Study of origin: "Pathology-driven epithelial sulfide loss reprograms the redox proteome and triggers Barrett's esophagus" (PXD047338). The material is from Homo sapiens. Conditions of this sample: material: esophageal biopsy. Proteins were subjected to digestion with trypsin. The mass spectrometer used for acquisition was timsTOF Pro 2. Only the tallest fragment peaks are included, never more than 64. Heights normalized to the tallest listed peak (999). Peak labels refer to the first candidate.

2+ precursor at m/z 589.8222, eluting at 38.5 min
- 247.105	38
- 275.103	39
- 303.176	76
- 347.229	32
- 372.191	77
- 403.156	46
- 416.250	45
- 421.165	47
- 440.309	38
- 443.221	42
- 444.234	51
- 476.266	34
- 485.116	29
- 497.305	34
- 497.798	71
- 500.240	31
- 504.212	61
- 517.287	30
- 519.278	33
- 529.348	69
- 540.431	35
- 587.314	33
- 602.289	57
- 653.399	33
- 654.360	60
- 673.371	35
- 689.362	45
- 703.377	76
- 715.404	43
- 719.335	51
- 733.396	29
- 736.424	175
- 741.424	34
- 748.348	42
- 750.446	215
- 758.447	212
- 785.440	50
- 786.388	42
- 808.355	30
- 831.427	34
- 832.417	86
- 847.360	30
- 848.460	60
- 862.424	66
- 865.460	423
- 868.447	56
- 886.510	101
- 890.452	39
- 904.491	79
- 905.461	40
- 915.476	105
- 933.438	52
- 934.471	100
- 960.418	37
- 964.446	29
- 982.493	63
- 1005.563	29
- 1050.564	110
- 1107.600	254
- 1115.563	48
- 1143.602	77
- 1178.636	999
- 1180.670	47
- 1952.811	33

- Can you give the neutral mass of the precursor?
  By the relation M = (m/z − 1.00728) × 2, M is 1177.630 Da.

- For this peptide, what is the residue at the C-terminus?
  Lysine, i.e. K.

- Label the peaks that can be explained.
  347.229 y3, 443.221 b5, 476.266 y4, 517.287 y9-NH3²⁺, 703.377 b7, 736.424 y6, 832.417 b8, 865.460 y7, 1050.564 y9, 1107.600 y10, 1178.636 p

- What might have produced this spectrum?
  AGGKEFLETVK
Confidence: 0.99
Other candidates: -

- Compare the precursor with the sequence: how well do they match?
  Theoretical m/z = 589.8244, thus error = -3.8 ppm.

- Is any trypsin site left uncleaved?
  Uncut after K4; total 1.